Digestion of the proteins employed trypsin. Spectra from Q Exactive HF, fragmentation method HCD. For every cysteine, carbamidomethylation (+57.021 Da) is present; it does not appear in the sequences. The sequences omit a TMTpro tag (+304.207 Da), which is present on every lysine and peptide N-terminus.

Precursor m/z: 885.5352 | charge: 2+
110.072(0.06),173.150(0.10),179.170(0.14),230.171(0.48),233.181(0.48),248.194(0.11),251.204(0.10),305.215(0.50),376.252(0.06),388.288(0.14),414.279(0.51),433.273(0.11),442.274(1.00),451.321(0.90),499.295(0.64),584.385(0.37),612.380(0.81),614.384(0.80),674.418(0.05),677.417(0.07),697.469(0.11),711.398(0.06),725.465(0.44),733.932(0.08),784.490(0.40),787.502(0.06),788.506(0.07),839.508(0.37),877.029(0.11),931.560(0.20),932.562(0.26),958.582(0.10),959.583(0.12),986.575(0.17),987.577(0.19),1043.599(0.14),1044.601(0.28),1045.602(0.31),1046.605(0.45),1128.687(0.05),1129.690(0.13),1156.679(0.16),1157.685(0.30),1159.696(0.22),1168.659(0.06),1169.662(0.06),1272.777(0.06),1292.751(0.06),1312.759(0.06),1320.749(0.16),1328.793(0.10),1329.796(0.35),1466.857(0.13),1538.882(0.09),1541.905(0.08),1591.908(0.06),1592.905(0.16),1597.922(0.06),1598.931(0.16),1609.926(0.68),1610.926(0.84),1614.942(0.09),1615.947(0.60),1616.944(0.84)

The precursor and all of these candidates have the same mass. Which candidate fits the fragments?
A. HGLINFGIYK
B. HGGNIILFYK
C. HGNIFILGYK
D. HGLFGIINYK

A; HGLINFGIYK.

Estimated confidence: 99%
Ion assignments:
110.07  immonium H
305.22  tag ion
414.28  a1
442.27  b1
451.32  y1
499.30  b2
584.39  a3
612.38  b3
614.38  y2
697.47  a4
725.47  b4
784.49  y4
839.51  b5
931.56  y5
958.58  a6
959.58  a6+i
986.58  b6
987.58  b6+i
1043.60  b7
1045.60  y6
1128.69  a8
1156.68  b8
1328.79  y9